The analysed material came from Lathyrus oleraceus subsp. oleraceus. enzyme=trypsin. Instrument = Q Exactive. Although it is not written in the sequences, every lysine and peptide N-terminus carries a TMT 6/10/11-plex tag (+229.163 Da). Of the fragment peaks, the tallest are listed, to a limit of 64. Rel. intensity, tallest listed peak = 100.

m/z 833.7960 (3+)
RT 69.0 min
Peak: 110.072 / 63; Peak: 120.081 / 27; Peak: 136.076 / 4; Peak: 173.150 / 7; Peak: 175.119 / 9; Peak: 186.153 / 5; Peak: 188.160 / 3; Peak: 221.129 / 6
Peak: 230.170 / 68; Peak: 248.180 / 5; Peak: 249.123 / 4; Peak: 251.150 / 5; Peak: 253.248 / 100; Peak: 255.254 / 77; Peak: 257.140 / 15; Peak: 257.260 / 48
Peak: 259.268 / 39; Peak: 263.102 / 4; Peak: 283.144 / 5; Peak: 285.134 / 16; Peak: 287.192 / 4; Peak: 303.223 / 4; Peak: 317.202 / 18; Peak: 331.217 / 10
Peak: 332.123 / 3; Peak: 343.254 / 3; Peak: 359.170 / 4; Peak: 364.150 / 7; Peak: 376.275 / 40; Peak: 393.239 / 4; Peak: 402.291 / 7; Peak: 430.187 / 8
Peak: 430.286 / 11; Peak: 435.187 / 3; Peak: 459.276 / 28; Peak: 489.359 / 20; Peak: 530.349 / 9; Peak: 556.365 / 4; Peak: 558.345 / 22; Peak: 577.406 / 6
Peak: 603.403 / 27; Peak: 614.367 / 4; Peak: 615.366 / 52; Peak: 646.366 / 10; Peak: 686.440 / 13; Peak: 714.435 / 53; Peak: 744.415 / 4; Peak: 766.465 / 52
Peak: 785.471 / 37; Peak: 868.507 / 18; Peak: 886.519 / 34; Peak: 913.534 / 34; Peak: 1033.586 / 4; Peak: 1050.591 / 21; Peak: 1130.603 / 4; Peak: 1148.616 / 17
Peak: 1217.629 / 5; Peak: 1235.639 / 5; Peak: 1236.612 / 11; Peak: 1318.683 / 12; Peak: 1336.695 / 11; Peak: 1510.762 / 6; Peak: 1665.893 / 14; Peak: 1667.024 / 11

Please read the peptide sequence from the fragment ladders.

A precursor at m/z 833.7960 with charge 3+ means a neutral mass of 2498.366 Da.

With water plus a proton (19.018) as the starting point, the y ladder from the C-terminus reads:
y1 376.275: +357.257 = K(+229.16)
y2 489.359: +113.084 = L/I
y3 603.403: +114.044 = N
y4 766.465: +163.062 = Y
y5 913.534: +147.069 = F
y6 1050.591: +137.057 = H
From the last y ion to the intact peptide (MH+): 1448.78 = a gap that this step does not resolve

b series, read from the N-terminus, beginning at a proton (1.007):
b1 331.217: +330.210 = T with the terminal +229.16
b2 459.276: +128.059 = Q
b3 558.345: +99.069 = V
b4 615.366: +57.021 = G
b5 714.435: +99.069 = V
b6 785.471: +71.036 = A
b7 886.519: +101.048 = T
b8 1033.586: +147.067 = F
b9 1148.616: +115.030 = D
b10 1235.639: +87.023 = S
b11 1336.695: +101.056 = T

b 1336.695 plus y 1050.591 differs from the neutral mass plus two protons by 113.09 = L/I

With a calculated mass of 2498.358 Da, TQVGVATFDSTIHFYNLK is the matched peptide. Telling L from I takes more than these masses.

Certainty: confident, 99%
Marked peaks: y1 +K = 376.275, y2 +L = 489.359, y3 +N = 603.403, y4 +Y = 766.465, y5 +F = 913.534, y6 +H = 1050.591, b1 +T = 331.217, b2 +Q = 459.276, b3 +V = 558.345, b4 +G = 615.366, b5 +V = 714.435, b6 +A = 785.471, b7 +T = 886.519, b8 +F = 1033.586, b9 +D = 1148.616, b10 +S = 1235.639, b11 +T = 1336.695, b7-H2O = 868.507, b9-H2O = 1130.603, b10-H2O = 1217.629, b11-H2O = 1318.683, a1 = 303.223, a3 = 530.349, a5 = 686.440, TF-CO internal = 221.129, TF internal = 249.123, IH internal = 251.150, HF-CO internal = 257.140, FD internal = 263.102, HF internal = 285.134, TFD internal = 364.150, ATFD internal = 435.187, H immonium = 110.072, F immonium = 120.081, Y immonium = 136.076, whole tag = 230.170